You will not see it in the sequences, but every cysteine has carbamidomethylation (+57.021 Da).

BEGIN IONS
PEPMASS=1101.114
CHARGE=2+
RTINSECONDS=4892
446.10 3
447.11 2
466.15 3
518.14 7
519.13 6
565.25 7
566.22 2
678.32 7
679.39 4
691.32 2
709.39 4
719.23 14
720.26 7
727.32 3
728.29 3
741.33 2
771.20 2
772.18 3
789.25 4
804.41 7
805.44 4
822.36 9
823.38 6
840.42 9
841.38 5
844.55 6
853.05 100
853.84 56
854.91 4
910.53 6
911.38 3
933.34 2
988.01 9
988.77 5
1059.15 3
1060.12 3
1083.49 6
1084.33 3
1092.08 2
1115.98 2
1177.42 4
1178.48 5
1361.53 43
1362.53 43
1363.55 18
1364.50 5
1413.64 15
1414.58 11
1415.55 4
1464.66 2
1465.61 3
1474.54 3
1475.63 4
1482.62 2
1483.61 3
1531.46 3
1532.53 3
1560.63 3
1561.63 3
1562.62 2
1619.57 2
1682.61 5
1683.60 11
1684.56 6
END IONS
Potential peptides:
- VALVLSGSLPSPFTISQTDLR, 90%
Elemental formula: C99H165N25O31
Calculated monoisotopic mass: 2200.2103 Da
Bond coverage: 7 of 20
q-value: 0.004
Residues the ladder does not order: V1-L5, S6-G7, P10-S11, P12-F13, T14-I15, S16-R21
Identified fragments: b6-H2O+ 565.25, b6-H2O+ isotope 566.22, b8-H2O+ 709.39, y6+ 719.23, y6+ isotope 720.26, b8+ 727.32, b9-H2O+ 822.36, b9-H2O+ isotope 823.38, b9+ 840.42, b9+ isotope 841.38, y16++ 853.05, y8+ 933.34, precursor-H2O++ 1092.08, y10+ 1177.42, y12+ 1361.53, y12+ isotope 1362.53, b15-H2O+ 1464.66, y13+ 1474.54, b15+ 1482.62, y14+ 1561.63, y14+ isotope 1562.62

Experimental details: The digestion used trypsin. For these spectra the fragmentation method was CID. Fragment tolerance: 0.5 m/z.